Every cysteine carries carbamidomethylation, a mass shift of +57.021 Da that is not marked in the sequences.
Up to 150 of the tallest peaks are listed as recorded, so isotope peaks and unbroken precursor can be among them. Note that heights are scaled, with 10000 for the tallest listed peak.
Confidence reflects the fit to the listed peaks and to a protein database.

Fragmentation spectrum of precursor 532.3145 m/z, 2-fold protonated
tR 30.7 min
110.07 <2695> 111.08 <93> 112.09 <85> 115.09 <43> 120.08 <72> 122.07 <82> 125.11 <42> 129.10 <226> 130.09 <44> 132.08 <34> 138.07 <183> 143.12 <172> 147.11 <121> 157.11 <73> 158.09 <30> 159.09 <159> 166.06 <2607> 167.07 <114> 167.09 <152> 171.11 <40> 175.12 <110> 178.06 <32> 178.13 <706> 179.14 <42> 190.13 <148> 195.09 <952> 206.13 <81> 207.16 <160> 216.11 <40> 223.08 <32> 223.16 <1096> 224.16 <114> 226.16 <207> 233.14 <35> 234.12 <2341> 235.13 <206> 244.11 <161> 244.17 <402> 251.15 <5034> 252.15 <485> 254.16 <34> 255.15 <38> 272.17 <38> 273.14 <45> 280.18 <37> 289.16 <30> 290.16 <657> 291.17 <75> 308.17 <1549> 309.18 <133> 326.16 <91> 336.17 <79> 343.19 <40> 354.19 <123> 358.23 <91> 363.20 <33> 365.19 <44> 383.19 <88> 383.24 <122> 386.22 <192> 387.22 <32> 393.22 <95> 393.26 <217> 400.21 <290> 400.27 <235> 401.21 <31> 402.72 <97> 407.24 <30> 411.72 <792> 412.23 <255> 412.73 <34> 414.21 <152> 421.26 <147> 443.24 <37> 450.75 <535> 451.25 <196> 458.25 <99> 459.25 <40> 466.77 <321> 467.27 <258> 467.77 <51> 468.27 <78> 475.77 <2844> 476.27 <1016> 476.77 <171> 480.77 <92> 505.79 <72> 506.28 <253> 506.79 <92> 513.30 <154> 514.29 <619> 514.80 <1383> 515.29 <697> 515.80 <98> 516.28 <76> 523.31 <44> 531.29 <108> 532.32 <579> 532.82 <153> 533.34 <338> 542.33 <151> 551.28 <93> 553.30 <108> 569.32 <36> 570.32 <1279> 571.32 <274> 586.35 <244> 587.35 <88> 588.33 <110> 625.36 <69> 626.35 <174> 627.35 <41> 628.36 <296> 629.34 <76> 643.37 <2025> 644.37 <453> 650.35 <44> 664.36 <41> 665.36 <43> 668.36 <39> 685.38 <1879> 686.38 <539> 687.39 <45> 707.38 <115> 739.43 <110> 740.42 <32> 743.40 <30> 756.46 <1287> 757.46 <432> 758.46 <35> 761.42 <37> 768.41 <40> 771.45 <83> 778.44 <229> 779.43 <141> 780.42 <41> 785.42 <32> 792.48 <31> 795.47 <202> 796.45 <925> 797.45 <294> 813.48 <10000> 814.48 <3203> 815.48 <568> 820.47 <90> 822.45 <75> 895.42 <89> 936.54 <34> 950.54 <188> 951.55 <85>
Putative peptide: IHGLGWRPK, probability 99%
Modifications: none
Chemical formula: C50H78N16O10
Theoretical neutral mass: 1062.6087 Da
Protein: dTDP-D-glucose 4,6-dehydratase (TGDS, O95455)
Organism: Homo sapiens
Measured neutral mass: 1062.614 Da
Order not fixed by the main ion series: none
Assignments: y1 at 147.11, y2 at 244.17, y3 at 400.27, y4 at 586.35, y5 at 643.37, y6 at 756.46, y7 at 813.48, y7++ at 407.24, y8 at 950.54, y8++ at 475.77, b2 at 251.15, b3 at 308.17, b4 at 421.26, b6 at 664.36, b7 at 820.47, y1-H2O at 129.10, y1-NH3 at 130.09, y2-H2O at 226.16, y3-NH3 at 383.24, y4-NH3 at 569.32, y5-NH3 at 626.35, y6-NH3 at 739.43, y7-NH3 at 796.45, b2-H2O at 233.14, b3-H2O at 290.16, b8-NH3++ at 450.75, a2 at 223.16, a3 at 280.18, a4 at 393.26, parent-H2O++ at 523.31, parent++ at 532.32, internal GL-CO at 143.12, internal HG-CO at 167.09, internal GL at 171.11, internal HG at 195.09, internal GW-CO at 216.11, internal GW at 244.11, internal RP at 254.16, internal WR at 343.19, internal HGLG at 365.19, internal GWR at 400.21, internal LGWR at 513.30, imm(H) at 110.07, imm(R-NH3) at 112.09, imm(W) at 159.09, imm(H) 13C at 111.08, a2 13C at 224.16, b2 13C at 252.15, b3-H2O 13C at 291.17, b3 13C at 309.18, internal GWR 13C at 401.21, b8-NH3++ 13C at 451.25, y8++ 13C at 476.27, y8++ 13C2 at 476.77, parent++ 13C at 532.82, y4 13C at 587.35, y5-NH3 13C at 627.35, y5 13C at 644.37, y6 13C at 757.46, y6 13C2 at 758.46, y7-NH3 13C at 797.45, y7 13C at 814.48, y7 13C2 at 815.48, y8 13C at 951.55

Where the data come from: Species of origin: Homo sapiens. The peptides result from digestion with trypsin. The peptide ions were fragmented by HCD.